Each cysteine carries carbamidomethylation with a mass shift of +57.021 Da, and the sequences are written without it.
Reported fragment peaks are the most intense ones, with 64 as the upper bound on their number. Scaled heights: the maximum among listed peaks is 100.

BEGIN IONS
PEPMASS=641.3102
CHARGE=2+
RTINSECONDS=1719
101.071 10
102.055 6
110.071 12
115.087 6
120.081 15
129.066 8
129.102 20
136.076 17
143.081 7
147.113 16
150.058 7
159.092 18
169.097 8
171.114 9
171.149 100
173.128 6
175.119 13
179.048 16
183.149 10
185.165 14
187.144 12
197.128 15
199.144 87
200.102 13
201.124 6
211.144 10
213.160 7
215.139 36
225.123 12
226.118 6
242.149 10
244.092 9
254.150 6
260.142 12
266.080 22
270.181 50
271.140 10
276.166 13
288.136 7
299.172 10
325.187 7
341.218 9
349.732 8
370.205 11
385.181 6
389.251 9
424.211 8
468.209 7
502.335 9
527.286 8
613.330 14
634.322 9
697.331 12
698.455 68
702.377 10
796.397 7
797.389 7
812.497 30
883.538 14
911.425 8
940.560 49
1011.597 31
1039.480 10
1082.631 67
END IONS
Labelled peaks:
ion	m/z
a2	215.14
y1-H2O	129.10
Imm-Y	136.08
y1	147.11
y5	697.33
b2-H2O	225.12
y9	1039.48
y7	911.43
b5-H2O	468.21
y6	796.40
a1	102.06
ID: ELGADVCINYK (prob. 0.90)
Mods: only the fixed ones
Theoretical neutral mass: 1280.6071 Da
Precursor mass error: -1.0 ppm
Explained intensity: 14%
Bonds covered: 5 of 10
Observed mass: 1280.606 Da
Order taken from the database: E1-L2, G3-A4, C7-Y10
Probable second peptide in the scan: VVAAGANPVLITR [z=2] - y1 175.12, b2 199.14, b3 270.18, y2 276.17, b4 341.22, y3 389.25, y4 502.34, y6 698.46, y7 812.50, y11 1082.63

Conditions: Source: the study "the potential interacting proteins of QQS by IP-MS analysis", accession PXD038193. This sample is of Arabidopsis thaliana origin. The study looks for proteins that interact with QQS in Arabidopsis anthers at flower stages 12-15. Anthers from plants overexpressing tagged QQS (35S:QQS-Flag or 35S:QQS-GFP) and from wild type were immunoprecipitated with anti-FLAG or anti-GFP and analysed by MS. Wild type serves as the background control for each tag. Anthers at flower stages 12-15 were collected; proteins were immunoprecipitated via the FLAG or GFP tag and analysed by LC-MS/MS on an LTQ instrument. The sample: material: anthers; time: flower stage 12-15; genotype: wild type; extract: anti-FLAG immunoprecipitation. Proteins were subjected to digestion with trypsin. The fragmentation method was HCD, and the measurements were made on LTQ.